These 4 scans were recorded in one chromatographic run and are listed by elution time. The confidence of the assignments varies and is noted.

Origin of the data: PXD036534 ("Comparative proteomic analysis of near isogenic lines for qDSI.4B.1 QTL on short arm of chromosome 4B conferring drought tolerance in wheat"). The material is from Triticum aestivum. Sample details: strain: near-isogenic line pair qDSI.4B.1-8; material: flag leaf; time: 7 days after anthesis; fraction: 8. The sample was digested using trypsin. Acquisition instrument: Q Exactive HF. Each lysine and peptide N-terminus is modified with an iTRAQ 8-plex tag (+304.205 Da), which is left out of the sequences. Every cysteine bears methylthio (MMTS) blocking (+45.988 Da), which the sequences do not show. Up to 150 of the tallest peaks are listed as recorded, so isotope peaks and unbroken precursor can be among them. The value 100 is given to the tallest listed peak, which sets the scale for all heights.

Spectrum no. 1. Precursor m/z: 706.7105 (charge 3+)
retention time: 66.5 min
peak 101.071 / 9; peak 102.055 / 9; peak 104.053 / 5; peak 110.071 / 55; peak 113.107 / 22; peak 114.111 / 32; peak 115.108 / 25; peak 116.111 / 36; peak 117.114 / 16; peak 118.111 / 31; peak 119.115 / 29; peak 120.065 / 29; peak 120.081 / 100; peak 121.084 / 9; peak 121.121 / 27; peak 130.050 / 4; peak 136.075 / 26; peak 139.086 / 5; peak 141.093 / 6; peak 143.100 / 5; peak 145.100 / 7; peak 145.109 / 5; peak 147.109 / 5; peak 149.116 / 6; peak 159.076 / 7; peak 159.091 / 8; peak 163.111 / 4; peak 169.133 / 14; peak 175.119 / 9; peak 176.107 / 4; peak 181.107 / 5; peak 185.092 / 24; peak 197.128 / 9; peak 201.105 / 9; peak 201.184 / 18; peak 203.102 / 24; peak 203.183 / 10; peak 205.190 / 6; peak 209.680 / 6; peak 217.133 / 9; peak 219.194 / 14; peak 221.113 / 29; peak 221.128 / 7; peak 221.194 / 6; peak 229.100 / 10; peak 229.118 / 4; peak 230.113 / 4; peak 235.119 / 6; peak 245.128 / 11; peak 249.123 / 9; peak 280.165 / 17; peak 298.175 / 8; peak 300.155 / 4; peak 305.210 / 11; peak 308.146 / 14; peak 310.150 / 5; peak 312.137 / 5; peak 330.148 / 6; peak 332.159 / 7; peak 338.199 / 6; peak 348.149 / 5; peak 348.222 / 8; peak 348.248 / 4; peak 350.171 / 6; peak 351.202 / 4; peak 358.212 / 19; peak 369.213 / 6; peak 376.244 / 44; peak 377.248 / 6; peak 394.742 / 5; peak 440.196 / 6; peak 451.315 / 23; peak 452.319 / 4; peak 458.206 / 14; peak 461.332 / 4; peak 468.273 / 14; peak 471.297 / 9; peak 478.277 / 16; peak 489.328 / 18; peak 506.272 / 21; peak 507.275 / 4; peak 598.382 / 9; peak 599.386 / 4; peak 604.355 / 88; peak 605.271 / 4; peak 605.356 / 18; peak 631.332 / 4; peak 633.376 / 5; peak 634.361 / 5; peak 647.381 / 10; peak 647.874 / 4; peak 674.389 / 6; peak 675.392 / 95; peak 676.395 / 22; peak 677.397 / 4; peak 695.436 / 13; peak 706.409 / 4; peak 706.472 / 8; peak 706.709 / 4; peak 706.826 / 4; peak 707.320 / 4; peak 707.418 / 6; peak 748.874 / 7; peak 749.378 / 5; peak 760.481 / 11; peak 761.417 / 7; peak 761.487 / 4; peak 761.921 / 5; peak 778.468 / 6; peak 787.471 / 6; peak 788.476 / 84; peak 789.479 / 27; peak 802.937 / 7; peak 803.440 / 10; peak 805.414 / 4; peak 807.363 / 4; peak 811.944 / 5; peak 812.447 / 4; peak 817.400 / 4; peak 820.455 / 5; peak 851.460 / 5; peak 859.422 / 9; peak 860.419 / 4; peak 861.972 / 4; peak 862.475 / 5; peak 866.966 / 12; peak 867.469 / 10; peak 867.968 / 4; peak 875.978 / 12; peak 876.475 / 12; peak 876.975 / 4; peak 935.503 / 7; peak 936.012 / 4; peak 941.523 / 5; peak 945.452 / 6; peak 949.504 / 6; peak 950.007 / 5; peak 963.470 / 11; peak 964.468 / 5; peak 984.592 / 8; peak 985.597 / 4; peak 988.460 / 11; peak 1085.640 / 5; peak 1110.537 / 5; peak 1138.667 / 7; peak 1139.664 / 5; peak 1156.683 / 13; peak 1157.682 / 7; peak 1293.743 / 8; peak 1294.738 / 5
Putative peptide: AIDALPVTAHPMTQFTT (very strong)
Identified fragments:
221.113  y2
376.244  b1
489.328  b2
604.355  b3
675.392  b4
788.476  b5
984.592  b7
1085.640  b8
1156.683  b9
1293.743  b10
647.381  b10(2+)
761.417  b12(2+)
811.944  b13(2+)
875.978  b14(2+)
949.504  b15(2+)
102.055  y1-18
203.102  y2-18
350.171  y3-18
807.363  y7-18
748.874  y14-18(2+)
1138.667  b9-18
802.937  b13-18(2+)
866.966  b14-18(2+)
348.248  a1
461.332  a2
760.481  a5
706.709  precursor(3+)
169.133  internal PV-28
197.128  internal PV
201.105  internal PM-28
221.128  internal FT-28
229.100  internal PM
229.118  internal ID
230.113  internal TQ
235.119  internal HP
249.123  internal FT
280.165  internal PVT-18
298.175  internal PVT
300.155  internal IDA
310.150  internal TAH
312.137  internal PMT-18
330.148  internal PMT
369.213  internal PVTA
458.206  internal PMTQ
506.272  internal PVTAH
605.271  internal PMTQF
101.071  Imm-Q
104.053  Imm-M
110.071  Imm-H
305.210  cleaved tag
113.107  tag reporter
114.111  tag reporter
115.108  tag reporter
116.111  tag reporter
117.114  tag reporter
118.111  tag reporter
119.115  tag reporter
121.121  tag reporter
377.248  b1 isotope
507.275  internal PVTAH isotope
605.356  b3 isotope
676.395  b4 isotope
677.397  b4 2nd isotope
749.378  y14-18(2+) isotope
761.487  a5 isotope
761.921  b12(2+) isotope
789.479  b5 isotope
803.440  b13-18(2+) isotope
812.447  b13(2+) isotope
867.469  b14-18(2+) isotope
867.968  b14-18(2+) 2nd isotope
876.475  b14(2+) isotope
876.975  b14(2+) 2nd isotope
950.007  b15(2+) isotope
985.597  b7 isotope
1139.664  b9-18 isotope
1157.682  b9 isotope
1294.738  b10 isotope

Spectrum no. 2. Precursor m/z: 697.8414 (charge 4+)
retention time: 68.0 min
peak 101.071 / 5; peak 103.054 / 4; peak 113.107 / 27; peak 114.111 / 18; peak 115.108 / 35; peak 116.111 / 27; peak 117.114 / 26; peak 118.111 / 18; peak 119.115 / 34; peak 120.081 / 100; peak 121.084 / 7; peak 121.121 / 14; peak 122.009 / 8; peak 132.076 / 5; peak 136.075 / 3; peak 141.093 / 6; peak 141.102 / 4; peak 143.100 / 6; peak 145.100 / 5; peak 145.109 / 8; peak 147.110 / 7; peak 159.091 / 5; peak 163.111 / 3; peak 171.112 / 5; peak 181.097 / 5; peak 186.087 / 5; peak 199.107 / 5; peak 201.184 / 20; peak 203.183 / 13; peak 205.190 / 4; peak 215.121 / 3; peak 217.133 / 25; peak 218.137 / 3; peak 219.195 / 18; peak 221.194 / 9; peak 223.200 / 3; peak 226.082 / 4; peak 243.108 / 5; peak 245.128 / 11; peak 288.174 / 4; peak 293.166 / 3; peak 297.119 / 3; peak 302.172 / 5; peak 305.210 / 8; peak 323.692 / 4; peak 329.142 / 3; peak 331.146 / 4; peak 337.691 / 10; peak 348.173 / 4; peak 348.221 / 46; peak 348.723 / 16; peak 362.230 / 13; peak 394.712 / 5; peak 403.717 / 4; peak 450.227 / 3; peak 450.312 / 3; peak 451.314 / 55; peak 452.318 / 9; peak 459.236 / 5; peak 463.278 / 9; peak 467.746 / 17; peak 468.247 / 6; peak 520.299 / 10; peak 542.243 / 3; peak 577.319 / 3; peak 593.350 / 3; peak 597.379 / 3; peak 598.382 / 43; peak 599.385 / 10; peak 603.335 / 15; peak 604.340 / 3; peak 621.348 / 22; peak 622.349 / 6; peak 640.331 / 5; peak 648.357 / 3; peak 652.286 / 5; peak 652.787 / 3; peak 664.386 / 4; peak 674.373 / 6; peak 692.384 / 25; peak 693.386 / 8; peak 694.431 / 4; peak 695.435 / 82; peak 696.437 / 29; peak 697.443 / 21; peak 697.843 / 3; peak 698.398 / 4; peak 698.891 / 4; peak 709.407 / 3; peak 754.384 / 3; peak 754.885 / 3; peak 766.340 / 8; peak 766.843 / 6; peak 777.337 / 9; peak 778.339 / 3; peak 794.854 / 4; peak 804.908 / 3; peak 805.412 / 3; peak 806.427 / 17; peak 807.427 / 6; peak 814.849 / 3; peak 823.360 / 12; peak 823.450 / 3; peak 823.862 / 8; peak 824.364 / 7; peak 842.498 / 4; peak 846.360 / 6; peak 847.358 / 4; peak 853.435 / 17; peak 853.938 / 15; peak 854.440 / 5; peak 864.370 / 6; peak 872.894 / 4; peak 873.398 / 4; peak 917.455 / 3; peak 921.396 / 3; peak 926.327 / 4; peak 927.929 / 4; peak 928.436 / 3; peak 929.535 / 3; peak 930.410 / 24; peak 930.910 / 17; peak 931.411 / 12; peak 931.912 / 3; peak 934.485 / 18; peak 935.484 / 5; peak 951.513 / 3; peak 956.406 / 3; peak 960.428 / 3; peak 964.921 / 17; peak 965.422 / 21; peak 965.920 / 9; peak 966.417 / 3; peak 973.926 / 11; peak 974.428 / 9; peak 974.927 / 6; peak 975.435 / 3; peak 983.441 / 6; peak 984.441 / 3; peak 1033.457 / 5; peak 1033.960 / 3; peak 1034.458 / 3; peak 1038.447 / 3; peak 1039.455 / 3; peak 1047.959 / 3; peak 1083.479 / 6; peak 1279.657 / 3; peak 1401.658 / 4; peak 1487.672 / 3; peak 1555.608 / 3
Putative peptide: no confident match

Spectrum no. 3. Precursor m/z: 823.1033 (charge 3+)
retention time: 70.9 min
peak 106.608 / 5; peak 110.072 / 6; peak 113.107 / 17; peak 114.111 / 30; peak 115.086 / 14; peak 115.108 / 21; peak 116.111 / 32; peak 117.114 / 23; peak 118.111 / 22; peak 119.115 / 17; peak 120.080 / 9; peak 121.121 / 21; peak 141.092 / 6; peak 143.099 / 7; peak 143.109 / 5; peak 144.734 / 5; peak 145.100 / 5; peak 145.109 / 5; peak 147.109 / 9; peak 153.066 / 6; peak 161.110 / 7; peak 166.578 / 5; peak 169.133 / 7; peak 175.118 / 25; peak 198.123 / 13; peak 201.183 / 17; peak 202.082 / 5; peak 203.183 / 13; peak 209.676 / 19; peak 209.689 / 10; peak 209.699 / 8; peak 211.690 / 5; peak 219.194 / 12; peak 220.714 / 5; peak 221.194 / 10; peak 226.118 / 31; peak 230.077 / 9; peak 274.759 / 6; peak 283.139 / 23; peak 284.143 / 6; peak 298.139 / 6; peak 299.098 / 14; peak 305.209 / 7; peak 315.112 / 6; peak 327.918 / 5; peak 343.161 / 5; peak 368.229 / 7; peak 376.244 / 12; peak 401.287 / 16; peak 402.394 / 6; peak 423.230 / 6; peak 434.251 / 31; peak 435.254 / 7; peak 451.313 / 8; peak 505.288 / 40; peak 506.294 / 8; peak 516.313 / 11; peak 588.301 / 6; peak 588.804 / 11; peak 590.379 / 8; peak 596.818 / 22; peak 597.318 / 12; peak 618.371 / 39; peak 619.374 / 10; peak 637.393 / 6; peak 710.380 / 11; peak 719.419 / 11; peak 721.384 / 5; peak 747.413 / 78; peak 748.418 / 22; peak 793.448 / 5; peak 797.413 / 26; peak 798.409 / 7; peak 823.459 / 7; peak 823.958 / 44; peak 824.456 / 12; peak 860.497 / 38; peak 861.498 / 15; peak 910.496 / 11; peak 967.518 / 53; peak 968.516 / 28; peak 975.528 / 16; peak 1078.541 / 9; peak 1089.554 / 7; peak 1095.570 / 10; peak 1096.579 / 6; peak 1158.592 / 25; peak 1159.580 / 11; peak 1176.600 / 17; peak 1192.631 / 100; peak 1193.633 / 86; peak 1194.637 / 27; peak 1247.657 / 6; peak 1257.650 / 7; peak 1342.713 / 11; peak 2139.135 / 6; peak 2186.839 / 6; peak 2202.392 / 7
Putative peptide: EAIEIN[+0.9840]NSVPQGLSSSIFTR (very strong)
Identified fragments:
175.118  y1
423.230  y3
710.380  y6
797.413  y7
910.496  y8
967.518  y9
1095.570  y10
1192.631  y11
596.818  y11(2+)
434.251  b1
505.288  b2
618.371  b3
747.413  b4
860.497  b5
975.528  b6
1089.554  b7
1176.600  b8
1078.541  y10-17
588.301  y11-17(2+)
1158.592  b8-18
1159.580  b8-17
1257.650  b9-18
590.379  a3
719.419  a4
198.123  internal PQ-28
202.082  internal NS
226.118  internal PQ
230.077  internal N[+0.9840]N
283.139  internal PQG
343.161  internal IN[+0.9840]N
305.209  cleaved tag
113.107  tag reporter
114.111  tag reporter
115.108  tag reporter
116.111  tag reporter
117.114  tag reporter
118.111  tag reporter
119.115  tag reporter
121.121  tag reporter
284.143  internal PQG isotope
435.254  b1 isotope
506.294  b2 isotope
597.318  y11(2+) isotope
619.374  b3 isotope
748.418  b4 isotope
798.409  y7 isotope
861.498  b5 isotope
968.516  y9 isotope
1096.579  y10 isotope
1193.633  y11 isotope
1194.637  y11 2nd isotope

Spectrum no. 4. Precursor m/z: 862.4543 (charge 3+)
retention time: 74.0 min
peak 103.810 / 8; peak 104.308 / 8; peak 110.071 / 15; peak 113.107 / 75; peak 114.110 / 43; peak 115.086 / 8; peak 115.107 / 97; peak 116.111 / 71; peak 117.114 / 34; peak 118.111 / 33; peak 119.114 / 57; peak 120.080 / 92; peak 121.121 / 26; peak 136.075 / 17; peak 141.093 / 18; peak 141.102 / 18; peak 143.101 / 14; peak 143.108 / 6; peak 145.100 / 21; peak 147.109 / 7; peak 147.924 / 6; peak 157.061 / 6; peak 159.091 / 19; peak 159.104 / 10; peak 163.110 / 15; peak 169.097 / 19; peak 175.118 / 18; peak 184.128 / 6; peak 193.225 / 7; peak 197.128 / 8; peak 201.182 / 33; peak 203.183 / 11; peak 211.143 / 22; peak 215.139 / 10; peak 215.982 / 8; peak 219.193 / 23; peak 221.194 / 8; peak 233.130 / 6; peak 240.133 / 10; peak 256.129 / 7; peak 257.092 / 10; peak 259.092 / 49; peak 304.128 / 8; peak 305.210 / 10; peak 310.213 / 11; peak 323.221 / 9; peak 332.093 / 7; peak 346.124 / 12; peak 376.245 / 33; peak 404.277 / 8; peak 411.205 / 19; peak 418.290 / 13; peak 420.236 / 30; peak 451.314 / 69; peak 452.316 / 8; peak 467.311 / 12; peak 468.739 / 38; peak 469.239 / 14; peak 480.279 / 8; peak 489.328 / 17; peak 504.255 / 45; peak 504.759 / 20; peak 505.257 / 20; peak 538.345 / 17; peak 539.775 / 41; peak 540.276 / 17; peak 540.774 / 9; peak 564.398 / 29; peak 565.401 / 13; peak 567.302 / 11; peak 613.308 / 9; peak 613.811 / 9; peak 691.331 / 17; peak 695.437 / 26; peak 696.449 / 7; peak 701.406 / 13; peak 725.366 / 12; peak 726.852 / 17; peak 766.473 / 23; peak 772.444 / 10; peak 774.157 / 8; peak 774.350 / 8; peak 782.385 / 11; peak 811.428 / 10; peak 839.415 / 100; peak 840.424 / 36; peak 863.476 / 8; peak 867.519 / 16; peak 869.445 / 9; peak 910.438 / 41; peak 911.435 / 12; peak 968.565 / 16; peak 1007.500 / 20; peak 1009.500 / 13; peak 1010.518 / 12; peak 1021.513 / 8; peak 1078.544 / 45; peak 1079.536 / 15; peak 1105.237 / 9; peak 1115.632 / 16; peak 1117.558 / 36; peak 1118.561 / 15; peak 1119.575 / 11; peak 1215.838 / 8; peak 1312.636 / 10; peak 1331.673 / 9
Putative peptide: N[+0.9840]FASNPAAFSSAFTTAMIK (very strong)
Identified fragments:
451.314  y1
564.398  y2
695.437  y3
766.473  y4
867.519  y5
968.565  y6
1115.632  y7
420.236  b1
567.302  b2
725.366  b4
839.415  b5
1007.500  b7
1078.544  b8
1312.636  b10
240.133  internal PAA
304.128  internal TAM
305.210  cleaved tag
113.107  tag reporter
114.110  tag reporter
115.107  tag reporter
116.111  tag reporter
117.114  tag reporter
118.111  tag reporter
119.114  tag reporter
121.121  tag reporter
452.316  y1 isotope
565.401  y2 isotope
840.424  b5 isotope